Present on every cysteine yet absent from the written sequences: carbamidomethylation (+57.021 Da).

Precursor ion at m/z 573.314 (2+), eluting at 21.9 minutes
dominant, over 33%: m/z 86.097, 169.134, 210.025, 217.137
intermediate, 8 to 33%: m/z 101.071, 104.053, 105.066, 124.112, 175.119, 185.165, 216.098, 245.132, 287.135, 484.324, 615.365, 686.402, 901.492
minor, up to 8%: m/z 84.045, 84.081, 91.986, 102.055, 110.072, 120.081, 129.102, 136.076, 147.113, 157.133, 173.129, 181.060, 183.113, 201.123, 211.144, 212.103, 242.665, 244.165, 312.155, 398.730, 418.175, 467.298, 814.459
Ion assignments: 217.137 (a2), 86.097 (imm L/I), 484.324 (y4), 901.492 (y8), 245.132 (b2), 686.402 (y6), 175.119 (y1), 216.098 (internal SQ), 104.053 (imm M), 287.135 (internal SQA), 615.365 (y5), 101.071 (imm Q), 467.298 (y4-NH3), 814.459 (y7), 84.045 (imm Q-NH3), 211.144 (internal PL), 418.175 (internal MSQA)
Peptide: IMSQAMPLVR
Confidence: secure, 99%
Molecular formula: C49H88N14O13S2
Monoisotopic mass: 1144.6097 Da
Intensity explained: 62%
Cleavages seen: 6 of 9
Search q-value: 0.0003
Observed mass: 1144.613 Da

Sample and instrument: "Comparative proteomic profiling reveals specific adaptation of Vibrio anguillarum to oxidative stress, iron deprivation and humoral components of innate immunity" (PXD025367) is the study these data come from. Biological source: Vibrio anguillarum. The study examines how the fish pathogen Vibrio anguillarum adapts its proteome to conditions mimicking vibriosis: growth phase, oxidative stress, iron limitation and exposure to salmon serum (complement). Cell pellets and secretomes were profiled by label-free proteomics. Proteins were cut into peptides with trypsin. These are HCD spectra acquired on Q Exactive.